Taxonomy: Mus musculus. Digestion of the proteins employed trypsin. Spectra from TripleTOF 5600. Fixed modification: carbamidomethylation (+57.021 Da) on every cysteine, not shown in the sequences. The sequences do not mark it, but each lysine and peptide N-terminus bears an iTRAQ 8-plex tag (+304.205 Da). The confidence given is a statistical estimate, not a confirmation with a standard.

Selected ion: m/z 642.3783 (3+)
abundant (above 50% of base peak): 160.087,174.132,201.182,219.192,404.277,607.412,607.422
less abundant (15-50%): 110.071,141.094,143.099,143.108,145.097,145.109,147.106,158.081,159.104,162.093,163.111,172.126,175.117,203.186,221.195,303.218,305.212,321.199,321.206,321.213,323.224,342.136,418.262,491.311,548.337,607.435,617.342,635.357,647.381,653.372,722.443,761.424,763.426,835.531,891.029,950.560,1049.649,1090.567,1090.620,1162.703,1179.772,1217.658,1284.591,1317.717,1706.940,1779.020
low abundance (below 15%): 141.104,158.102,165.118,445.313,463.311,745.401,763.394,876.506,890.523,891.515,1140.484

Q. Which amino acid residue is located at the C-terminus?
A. Arginine [R].

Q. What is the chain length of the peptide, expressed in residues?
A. The peptide is 12 residues long.

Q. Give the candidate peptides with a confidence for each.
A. {"VSGSQIVDIDKR": 0.99}

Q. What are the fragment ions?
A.
ion	m/z
y1	175.117
y2	607.422
y3	722.443
y4	835.531
y4++	418.262
y5	950.560
y7	1162.703
y11++	761.424
b1	404.277
b2	491.311
b3	548.337
b4	635.357
b5	763.426
b6	876.506
b8	1090.620
b5-H2O	745.401
a2	463.311
whole tag	305.212

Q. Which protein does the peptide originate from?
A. Gamma-aminobutyric acid receptor-associated protein-like 2 (Gabarapl2, P60521), residues 36 to 47.

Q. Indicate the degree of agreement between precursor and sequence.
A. With a calculated m/z of 642.3807, the error comes to -3.8 ppm.

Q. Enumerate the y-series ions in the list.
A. y1, y2, y3, y4, y5, y7 and y11.

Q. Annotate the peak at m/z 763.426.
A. You are looking at b5 at m/z 763.426, which corresponds to the first 5 residues (VSGSQ), charge 1+.